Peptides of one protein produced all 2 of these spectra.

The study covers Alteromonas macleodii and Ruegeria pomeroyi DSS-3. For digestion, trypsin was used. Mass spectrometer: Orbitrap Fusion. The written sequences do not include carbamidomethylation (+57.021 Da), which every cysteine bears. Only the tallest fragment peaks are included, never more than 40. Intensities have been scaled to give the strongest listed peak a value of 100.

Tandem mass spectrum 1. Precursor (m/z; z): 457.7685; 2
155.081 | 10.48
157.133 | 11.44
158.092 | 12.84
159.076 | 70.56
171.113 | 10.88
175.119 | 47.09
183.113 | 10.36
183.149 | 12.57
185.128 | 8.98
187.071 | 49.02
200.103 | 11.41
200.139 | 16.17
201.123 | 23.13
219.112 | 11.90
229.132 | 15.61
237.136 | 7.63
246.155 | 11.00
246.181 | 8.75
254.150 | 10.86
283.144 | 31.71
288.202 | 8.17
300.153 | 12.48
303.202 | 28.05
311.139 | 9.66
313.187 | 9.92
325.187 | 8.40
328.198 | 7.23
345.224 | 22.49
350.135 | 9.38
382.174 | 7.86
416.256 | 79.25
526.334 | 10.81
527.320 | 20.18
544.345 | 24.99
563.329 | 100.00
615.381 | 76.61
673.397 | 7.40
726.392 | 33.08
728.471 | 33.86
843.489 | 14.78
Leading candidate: ADLAQLGVK
Match confidence: very strong, 99%
Fragment assignments:
155.081 | 10.48 n/a
157.133 | 11.44 n/a
158.092 | 12.84 n/a
159.076 | 70.56 a2
171.113 | 10.88 n/a
175.119 | 47.09 n/a
183.113 | 10.36 n/a
183.149 | 12.57 n/a
185.128 | 8.98 n/a
187.071 | 49.02 b2
200.103 | 11.41 n/a
200.139 | 16.17 n/a
201.123 | 23.13 n/a
219.112 | 11.90 n/a
229.132 | 15.61 n/a
237.136 | 7.63 n/a
246.155 | 11.00 n/a
246.181 | 8.75 y2
254.150 | 10.86 n/a
283.144 | 31.71 n/a
288.202 | 8.17 n/a
300.153 | 12.48 b3
303.202 | 28.05 y3
311.139 | 9.66 n/a
313.187 | 9.92 int(LAQ)
325.187 | 8.40 n/a
328.198 | 7.23 n/a
345.224 | 22.49 n/a
350.135 | 9.38 n/a
382.174 | 7.86 n/a
416.256 | 79.25 n/a
526.334 | 10.81 n/a
527.320 | 20.18 y5-NH3
544.345 | 24.99 y5
563.329 | 100.00 n/a
615.381 | 76.61 y6
673.397 | 7.40 n/a
726.392 | 33.08 n/a
728.471 | 33.86 y7
843.489 | 14.78 y8

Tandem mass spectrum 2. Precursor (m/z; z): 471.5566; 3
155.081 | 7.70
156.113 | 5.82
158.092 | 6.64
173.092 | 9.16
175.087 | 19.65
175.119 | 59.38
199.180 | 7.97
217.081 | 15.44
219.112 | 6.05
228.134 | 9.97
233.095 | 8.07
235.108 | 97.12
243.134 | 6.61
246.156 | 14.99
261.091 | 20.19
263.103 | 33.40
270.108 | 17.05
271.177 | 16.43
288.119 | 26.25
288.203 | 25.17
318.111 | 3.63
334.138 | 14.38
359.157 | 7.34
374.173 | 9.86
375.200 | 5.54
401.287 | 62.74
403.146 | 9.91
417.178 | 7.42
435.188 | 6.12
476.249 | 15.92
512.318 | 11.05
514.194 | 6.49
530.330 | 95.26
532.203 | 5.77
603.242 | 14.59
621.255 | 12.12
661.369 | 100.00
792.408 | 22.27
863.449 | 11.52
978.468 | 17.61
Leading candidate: DFATDAMMELIR
Match confidence: very strong, 99%
Fragment assignments:
155.081 | 7.70 int(AT-H2O)
156.113 | 5.82 n/a
158.092 | 6.64 y1-NH3
173.092 | 9.16 int(AT)
175.087 | 19.65 n/a
175.119 | 59.38 y1
199.180 | 7.97 n/a
217.081 | 15.44 int(TD)
219.112 | 6.05 int(FA)
228.134 | 9.97 n/a
233.095 | 8.07 int(ME-CO)
235.108 | 97.12 a2
243.134 | 6.61 int(EL)
246.156 | 14.99 n/a
261.091 | 20.19 int(ME)
263.103 | 33.40 b2
270.108 | 17.05 int(ATD-H2O)
271.177 | 16.43 y2-NH3
288.119 | 26.25 int(ATD)
288.203 | 25.17 y2
318.111 | 3.63 int(DAM)
334.138 | 14.38 b3
359.157 | 7.34 int(ATDA)
374.173 | 9.86 int(MEL)
375.200 | 5.54 n/a
401.287 | 62.74 y3
403.146 | 9.91 n/a
417.178 | 7.42 b4-H2O
435.188 | 6.12 b4
476.249 | 15.92 n/a
512.318 | 11.05 y4-H2O
514.194 | 6.49 n/a
530.330 | 95.26 y4
532.203 | 5.77 b5-H2O
603.242 | 14.59 b6-H2O
621.255 | 12.12 b6
661.369 | 100.00 y5
792.408 | 22.27 y6
863.449 | 11.52 y7
978.468 | 17.61 y8

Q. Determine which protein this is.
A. Arginine--tRNA ligase (argS, Q5LQI6, Ruegeria pomeroyi).

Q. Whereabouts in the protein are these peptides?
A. DFATDAMMELIR (235-246), ADLAQLGVK (247-255).

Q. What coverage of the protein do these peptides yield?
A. In residues: 21 of 581, or 4%.